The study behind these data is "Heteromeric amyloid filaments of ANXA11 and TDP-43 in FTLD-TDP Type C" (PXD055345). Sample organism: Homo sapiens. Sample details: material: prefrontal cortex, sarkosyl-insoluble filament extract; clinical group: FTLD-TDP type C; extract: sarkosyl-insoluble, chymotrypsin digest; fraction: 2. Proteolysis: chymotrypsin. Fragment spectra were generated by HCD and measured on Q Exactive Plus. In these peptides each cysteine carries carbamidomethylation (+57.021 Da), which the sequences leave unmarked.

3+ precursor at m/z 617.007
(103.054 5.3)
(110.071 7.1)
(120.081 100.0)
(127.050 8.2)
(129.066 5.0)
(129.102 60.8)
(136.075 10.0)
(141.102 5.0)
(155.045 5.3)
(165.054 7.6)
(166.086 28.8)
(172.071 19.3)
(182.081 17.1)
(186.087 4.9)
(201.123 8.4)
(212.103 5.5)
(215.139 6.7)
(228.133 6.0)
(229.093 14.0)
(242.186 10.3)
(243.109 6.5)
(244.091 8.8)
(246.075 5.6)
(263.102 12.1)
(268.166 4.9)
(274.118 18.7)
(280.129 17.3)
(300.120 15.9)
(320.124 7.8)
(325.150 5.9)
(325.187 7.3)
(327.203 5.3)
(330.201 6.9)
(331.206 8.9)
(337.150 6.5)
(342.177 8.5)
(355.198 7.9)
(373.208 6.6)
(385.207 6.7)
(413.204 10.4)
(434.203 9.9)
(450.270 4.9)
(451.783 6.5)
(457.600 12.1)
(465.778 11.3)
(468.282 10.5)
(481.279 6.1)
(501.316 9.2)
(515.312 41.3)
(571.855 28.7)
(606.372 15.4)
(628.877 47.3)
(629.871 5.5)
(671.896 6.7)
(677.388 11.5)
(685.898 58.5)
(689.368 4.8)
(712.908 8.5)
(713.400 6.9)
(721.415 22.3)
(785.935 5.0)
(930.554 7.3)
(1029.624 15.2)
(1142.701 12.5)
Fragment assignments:
y1 +F	166.086
y2 +N	280.129
y3 +G	337.150
b2 +IK	242.186
b6	606.372
b9 +PNI	930.554
b9^2+	465.778
b10 +V	1029.624
b10^2+	515.312
b11 +I	1142.701
b11^2+	571.855
b12^2+ +N	628.877
b13^2+ +N	685.898
b14^2+ +A	721.415
y2-NH3	263.102
y3-NH3	320.124
b13-NH3^2+	677.388
b14-NH3^2+	712.908
AG internal	129.066
GN internal	172.071
NA internal	186.087
PN internal	212.103
NI internal	228.133
NN internal	229.093
AGN internal	243.109
PNI internal	325.187
NIV internal	327.203
INN internal	342.177
immonium H	110.071
immonium F	120.081
Possible peptides: {"IKVAGHPNIVINNAAGNF": "confident, 98%"}
PTMs: none
Calculated mass: 1848.0006 Da
Share of listed intensity explained: 63%
Bond coverage: 11 of 17
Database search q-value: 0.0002
Protein match: 2,4-dienoyl-CoA reductase [(3E)-enoyl-CoA-producing], mitochondrial (DECR1, Q16698)
Residues: 132-149
Protein's organism: Homo sapiens
Precursor neutral mass: 1847.999 Da
Residues whose order the peaks leave open: I1-K2, V3-H6, P7-I9